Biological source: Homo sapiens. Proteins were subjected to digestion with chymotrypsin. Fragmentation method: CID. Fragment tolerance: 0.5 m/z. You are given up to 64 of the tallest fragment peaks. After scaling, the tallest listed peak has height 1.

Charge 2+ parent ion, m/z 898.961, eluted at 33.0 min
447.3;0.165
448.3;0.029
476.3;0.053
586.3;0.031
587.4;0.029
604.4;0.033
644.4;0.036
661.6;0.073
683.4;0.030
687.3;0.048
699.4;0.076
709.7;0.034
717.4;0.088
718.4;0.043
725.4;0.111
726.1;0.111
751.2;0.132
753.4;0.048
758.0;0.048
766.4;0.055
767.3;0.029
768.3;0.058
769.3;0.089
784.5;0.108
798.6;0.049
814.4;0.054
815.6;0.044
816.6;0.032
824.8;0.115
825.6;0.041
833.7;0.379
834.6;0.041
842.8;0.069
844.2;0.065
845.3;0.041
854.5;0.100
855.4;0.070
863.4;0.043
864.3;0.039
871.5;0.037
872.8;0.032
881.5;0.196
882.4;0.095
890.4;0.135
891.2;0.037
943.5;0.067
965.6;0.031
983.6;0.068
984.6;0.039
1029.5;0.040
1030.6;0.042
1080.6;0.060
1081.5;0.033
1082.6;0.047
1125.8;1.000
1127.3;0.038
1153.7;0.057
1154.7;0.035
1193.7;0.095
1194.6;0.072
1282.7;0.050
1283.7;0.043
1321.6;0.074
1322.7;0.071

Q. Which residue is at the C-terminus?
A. Leucine or isoleucine, L/I.

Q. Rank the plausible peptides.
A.
#1 SNNAKEAVEHLQKSEL	99%

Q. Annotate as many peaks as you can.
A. 476.3 is y4, 586.3 is y5-H2O, 604.4 is y5, 644.4 is b6, 687.3 is a7, 699.4 is y6-H2O, 717.4 is y6, 718.4 is y6 13C, 725.4 is b13++, 769.3 is b14++, 814.4 is b8, 833.7 is b15++, 854.5 is y7, 943.5 is b9, 965.6 is y8-H2O, 983.6 is y8, 984.6 is y8 13C, 1080.6 is b10, 1081.5 is b10 13C, 1082.6 is y9, 1153.7 is y10, 1154.7 is y10 13C, 1193.7 is b11, 1194.6 is b11 13C, 1282.7 is y11, 1283.7 is y11 13C, 1321.6 is b12, 1322.7 is b12 13C

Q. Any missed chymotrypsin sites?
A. After L11; 1 in total.

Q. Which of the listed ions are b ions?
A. b6, b8, b9, b10, b11, b12, b13, b14 and b15.